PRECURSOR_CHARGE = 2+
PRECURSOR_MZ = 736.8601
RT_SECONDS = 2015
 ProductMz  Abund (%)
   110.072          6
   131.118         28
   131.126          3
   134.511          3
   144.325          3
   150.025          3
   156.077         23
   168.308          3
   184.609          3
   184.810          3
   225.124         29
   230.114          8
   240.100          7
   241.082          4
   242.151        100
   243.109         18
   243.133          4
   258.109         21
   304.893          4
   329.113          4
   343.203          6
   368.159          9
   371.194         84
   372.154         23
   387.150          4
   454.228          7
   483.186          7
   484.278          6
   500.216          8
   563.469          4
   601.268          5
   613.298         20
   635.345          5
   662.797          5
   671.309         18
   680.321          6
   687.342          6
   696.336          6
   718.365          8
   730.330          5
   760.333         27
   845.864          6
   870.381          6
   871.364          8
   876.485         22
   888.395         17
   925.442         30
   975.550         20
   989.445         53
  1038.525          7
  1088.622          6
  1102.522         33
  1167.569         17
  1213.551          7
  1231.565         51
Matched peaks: 156.077 y1 +H, 243.109 y2 +S, 372.154 y3 +E, 500.216 y4 +Q, 613.298 y5 +L, 760.333 y6 +M[Oxidation], 888.395 y7 +Q, 989.445 y8 +T, 1102.522 y9 +L, 1231.565 y10 +E, 680.321 y11²⁺ +Q, 242.151 b2 +IQ, 371.194 b3 +E, 484.278 b4 +L, 483.186 y4-NH3, 696.336 y6-CH4SO, 870.381 y7-H2O, 871.364 y7-NH3, 925.442 y8-CH4SO, 1038.525 y9-CH4SO, 1167.569 y10-CH4SO, 1213.551 y10-H2O, 671.309 y11-H2O²⁺, 225.124 b2-NH3, 343.203 a3, 230.114 int(TQ), 240.100 int(QE-H2O), 243.133 int(EL), 258.109 int(QE), 110.072 H immonium
Proposed sequence: IQELTQM[Oxidation]LQESH
How sure: 0.99
PTMs: oxidation on M7; Formula: C61H101N17O23S; Error: +5.4 ppm; Share of listed intensity explained: 79%; From protein: Centrosomal protein of 72 kDa (CEP72, Q9P209); Taxon: Homo sapiens; Measured neutral mass: 1471.706 Da

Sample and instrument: The sample was prepared from Homo sapiens. Precursors were fragmented using HCD.